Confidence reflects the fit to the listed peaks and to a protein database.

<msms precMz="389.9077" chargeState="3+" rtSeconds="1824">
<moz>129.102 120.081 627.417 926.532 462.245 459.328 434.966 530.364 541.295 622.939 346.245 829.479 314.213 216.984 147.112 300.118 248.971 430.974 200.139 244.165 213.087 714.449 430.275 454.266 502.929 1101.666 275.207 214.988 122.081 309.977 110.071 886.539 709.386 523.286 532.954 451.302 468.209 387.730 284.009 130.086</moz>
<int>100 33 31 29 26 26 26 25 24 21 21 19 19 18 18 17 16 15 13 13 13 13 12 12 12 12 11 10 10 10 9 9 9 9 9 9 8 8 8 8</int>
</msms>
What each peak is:
- y1+, 147.112
- y2+, 275.207
- y3+, 346.245
- y4+, 459.328
- y5+, 530.364
- y6+, 627.417
- y6++, 314.213
- y7+, 714.449
- y8+, 829.479
- y9+, 926.532
- b4+, 454.266
- b5+, 541.295
- b7+, 709.386
- y1-H2O+, 129.102
- y1-NH3+, 130.086
- b5-H2O+, 523.286
- int PDS, 300.118
- int PDSPA, 468.209
Possible identities: {"KLPDSPALAKK": "99%"}
Molecular formula: C53H94N14O15
Monoisotopic mass: 1166.7023 Da
Cleavages seen: 9 of 10
From protein: Stromal interaction molecule 1 (STIM1, Q13586)
Location: 571-581
Organism: Homo sapiens
Stretches of unproven order: K1-L2

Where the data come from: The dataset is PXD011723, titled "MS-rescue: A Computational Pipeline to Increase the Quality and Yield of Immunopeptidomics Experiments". The material is from Homo sapiens. The sample: strain: Jurkat; material: cells; health: T-cell acute lymphoblastic leukemia; treatment: lysis with Triton X-100; dose: 0.113% (w/v); detergent concentration: high relative to critical micelle concentration; extract: HLA class I immunoprecipitation (W6/32); fraction: pooled even fractions. The experiment did not involve protease digestion of the sample. Mass spectrometer: Orbitrap Fusion Lumos.